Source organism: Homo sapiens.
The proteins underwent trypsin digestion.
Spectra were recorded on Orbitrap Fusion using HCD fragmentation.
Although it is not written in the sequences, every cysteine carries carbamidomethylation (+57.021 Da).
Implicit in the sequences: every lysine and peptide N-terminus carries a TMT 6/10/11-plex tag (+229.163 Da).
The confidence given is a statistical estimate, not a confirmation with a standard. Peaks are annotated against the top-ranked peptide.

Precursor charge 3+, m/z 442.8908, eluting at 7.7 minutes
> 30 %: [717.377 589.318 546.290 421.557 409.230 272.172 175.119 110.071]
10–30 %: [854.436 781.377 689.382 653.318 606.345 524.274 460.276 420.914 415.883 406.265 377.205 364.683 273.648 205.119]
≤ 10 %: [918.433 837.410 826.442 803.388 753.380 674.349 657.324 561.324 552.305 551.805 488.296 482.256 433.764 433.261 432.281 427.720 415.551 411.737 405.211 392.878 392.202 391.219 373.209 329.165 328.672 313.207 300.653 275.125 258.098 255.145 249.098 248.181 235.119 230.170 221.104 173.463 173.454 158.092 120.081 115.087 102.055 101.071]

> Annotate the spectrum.
101.07 is Imm-Q, 102.06 is Imm-E, 110.07 is Imm-H, 120.08 is Imm-F, 158.09 is y1-NH3+, 175.12 is y1+, 205.12 is y3++, 230.17 is intact tag, 235.12 is int(HP), 255.15 is y2-NH3+, 272.17 is y2+, 273.65 is y4++, 275.13 is int(HH), 329.17 is y5-NH3++, 377.21 is b1+, 391.22 is y3-H2O+, 392.20 is y3-NH3+, 409.23 is y3+, 421.56 is parent-CH4SO+++, 460.28 is b2-CH4SO+, 524.27 is b2+, 546.29 is y4+, 589.32 is b3-CH4SO+, 653.32 is b3+, 657.32 is y5-NH3+, 674.35 is y5+, 717.38 is b4-CH4SO+, 753.38 is a4+, 781.38 is b4+, 803.39 is y6+, 854.44 is b5-CH4SO+, 918.43 is b5+

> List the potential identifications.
{"M[Oxidation]FEQHHPR": 0.99}

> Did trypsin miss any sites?
Missed cleavages: none.